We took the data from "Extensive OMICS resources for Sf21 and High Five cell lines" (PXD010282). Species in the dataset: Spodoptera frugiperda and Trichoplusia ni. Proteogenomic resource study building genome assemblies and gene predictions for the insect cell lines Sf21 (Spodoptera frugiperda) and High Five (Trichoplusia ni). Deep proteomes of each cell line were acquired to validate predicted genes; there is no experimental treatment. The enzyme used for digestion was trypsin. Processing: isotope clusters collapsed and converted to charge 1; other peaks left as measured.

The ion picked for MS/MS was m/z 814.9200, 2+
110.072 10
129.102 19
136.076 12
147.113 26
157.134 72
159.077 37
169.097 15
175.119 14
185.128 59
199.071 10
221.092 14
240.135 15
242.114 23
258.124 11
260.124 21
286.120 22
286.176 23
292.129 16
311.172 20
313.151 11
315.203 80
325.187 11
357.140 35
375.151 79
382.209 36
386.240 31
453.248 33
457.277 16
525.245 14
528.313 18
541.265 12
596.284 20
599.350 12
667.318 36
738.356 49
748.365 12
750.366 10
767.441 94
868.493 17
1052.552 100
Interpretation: AITGTDW[+15.9949]TPAAAAAPAK
Estimated probability: 0.75
Other contenders: none close
Measured neutral mass: 1627.825 Da
Fragment ions: y11-H2O at 1052.552, y9 at 767.441, y3 at 315.203, int TGTD at 375.151, a2 at 157.134, b2 at 185.128, int TG at 159.077, int PAAAA at 382.209, int PAAAAA at 453.248, y4 at 386.240, y1 at 147.113, int TGT-H2O at 242.114, b3 at 286.176, int TGT at 260.124, int PAAA at 311.172, y1-H2O at 129.102, y6 at 528.313, y10 at 868.493, y5 at 457.277, int PAA at 240.135, int PA at 169.097, b6-H2O at 541.265, y7 at 599.350, b4-H2O at 325.187